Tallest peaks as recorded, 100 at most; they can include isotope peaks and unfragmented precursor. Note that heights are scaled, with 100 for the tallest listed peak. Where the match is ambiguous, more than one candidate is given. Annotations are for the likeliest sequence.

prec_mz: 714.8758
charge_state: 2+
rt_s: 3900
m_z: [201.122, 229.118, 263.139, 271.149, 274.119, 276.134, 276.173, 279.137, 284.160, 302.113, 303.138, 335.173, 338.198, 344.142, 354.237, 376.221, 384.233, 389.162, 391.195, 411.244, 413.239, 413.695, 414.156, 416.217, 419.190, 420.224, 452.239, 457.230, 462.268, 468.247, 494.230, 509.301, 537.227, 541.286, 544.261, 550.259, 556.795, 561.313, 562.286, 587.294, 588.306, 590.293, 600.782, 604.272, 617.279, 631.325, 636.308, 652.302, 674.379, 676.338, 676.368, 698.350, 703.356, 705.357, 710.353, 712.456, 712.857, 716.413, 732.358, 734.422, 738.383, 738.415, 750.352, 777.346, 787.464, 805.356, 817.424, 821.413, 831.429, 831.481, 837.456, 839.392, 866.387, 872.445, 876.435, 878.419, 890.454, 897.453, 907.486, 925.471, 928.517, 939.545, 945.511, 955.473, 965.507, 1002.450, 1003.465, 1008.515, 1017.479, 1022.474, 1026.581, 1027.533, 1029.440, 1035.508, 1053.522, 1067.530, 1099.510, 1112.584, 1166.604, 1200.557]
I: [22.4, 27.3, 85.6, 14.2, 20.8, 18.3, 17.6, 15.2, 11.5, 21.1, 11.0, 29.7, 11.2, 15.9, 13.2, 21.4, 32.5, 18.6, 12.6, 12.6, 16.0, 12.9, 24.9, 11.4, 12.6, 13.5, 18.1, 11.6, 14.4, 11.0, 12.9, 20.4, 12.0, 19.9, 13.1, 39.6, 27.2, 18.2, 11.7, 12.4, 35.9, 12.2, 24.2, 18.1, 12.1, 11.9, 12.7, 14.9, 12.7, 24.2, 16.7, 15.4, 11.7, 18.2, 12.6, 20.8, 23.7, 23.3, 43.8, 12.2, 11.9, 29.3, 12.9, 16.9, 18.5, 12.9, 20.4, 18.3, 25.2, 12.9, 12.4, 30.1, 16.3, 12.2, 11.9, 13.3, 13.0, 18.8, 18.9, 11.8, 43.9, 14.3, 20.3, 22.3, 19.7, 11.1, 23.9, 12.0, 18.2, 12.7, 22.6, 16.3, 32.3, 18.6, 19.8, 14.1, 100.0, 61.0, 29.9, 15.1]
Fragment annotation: y2 263.139, y3 376.221, b2 276.173, b3 391.195, b5 561.313, b6 674.379, b8 890.454, b9 1053.522, b10 1166.604, b8-H2O 872.445, b9-H2O 1035.508
Putative IDs:
1) FKDVALESYLPF	75%
2) anything else	25%
Precursor neutral mass: 1427.737 Da

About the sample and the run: In terms of species, the sample is from Arabidopsis thaliana. Experimental condition: extract: IgG bead affinity purification, in-gel tryptic digest. The enzyme used for digestion was trypsin. Instrument used: maXis.